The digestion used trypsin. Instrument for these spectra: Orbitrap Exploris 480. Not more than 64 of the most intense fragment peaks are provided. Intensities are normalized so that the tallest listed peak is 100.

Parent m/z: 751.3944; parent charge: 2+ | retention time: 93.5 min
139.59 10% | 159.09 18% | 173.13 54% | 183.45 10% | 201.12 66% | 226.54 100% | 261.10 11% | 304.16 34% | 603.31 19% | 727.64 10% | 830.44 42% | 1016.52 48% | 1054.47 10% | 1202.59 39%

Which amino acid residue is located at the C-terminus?
Arginine (R).

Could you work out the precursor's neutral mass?
It comes to 1500.774 Da, via (m/z − 1.00728) × 2.

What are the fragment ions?
y2 +ER	304.16
y5 +ALD	603.31
y7 +NI	830.44
y8 +W	1016.52
y9 +W	1202.59
b2 +TV	201.12
a2	173.13
W immonium	159.09

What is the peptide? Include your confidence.
TVVWWNIALDER
Probability correct: 99%

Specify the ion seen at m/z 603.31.
The signal at m/z 603.31 corresponds to y5, namely the last 5 residues (ALDER), charge 1+.